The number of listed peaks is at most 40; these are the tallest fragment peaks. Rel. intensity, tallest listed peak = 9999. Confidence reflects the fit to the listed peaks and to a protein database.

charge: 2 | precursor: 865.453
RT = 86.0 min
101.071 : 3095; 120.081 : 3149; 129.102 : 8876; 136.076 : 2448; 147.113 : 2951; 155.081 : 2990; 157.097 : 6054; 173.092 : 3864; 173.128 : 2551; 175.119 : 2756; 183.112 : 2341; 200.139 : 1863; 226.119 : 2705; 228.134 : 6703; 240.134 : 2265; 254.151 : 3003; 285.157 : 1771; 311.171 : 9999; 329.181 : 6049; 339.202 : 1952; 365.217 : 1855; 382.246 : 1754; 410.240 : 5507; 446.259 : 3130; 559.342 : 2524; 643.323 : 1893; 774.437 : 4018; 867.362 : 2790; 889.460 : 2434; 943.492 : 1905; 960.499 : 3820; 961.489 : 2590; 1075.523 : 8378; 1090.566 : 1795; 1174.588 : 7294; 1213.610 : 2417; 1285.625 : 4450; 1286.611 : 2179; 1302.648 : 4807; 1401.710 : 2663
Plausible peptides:
#1 GVATVQVDADSQIDALK - 99%
Modifications: none
Calculated monoisotopic mass: 1728.8894 Da
Explained intensity: 71%
Backbone bonds with an ion: 12 of 16
Protein's organism: Chlorella vulgaris
Residues whose order the peaks leave open: G1-V2, S11-Q12, D14-L16
Matched peaks:
147.113	y1
446.259	y4
559.342	y5
774.437	y7
889.460	y8
960.499	y9
1075.523	y10
1174.588	y11
1302.648	y12
1401.710	y13
157.097	b2
228.134	b3
329.181	b4
1285.625	y12-NH3
643.323	y12-NH3++
311.171	b4-H2O
410.240	b5-H2O
129.102	a2
200.139	a3
155.081	internal AT-H2O
173.092	internal AT
101.071	imm. Q

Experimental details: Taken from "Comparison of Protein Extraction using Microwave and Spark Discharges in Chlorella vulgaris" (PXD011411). Species of origin: Chlorella vulgaris. The study compares protein extraction from the green alga Chlorella vulgaris by classical microwave treatment and by a self-developed spark discharge (plasma), and looks at protein modifications to judge which method is gentler. Proteins were recovered from the supernatant and the pellet, processed either directly after treatment or after 2 h incubation on ice. The protease here was trypsin. The measurements used Q Exactive as the mass spectrometer and HCD for fragmentation.